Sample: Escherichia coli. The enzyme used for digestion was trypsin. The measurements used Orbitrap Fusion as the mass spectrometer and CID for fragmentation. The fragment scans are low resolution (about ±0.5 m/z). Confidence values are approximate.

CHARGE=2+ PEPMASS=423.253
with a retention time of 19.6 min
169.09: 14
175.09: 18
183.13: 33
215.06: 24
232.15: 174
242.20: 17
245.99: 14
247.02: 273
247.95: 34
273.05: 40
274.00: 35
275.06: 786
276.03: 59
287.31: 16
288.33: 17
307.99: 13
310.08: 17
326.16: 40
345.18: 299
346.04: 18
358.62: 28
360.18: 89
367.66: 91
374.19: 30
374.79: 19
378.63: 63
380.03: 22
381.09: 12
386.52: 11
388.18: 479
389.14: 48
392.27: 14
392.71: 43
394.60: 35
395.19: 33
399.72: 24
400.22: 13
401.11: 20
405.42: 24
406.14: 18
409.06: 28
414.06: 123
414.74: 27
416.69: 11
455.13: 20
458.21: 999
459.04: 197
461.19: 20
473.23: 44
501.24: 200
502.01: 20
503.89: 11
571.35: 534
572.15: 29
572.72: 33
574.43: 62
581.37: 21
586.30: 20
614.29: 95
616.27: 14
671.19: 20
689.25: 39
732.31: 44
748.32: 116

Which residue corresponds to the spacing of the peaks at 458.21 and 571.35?
Taking the difference yields 113.14, in agreement with leucine or isoleucine (L/I), residue mass 113.08.

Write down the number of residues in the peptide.
Its length is 7 residues.

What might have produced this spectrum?
[+42.0106]-MTLLAVR 95%

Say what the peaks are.
  345.18 y3
  458.21 y4
  571.35 y5
  275.06 b2
  388.18 b3
  501.24 b4
  247.02 a2
  360.18 a3
  473.23 a4
  414.06 prec-H2O++
  389.14 b3 13C
  459.04 y4 13C

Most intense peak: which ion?
The ion y4 accounts for m/z 458.21: the last 4 residues (LAVR), charge 1+.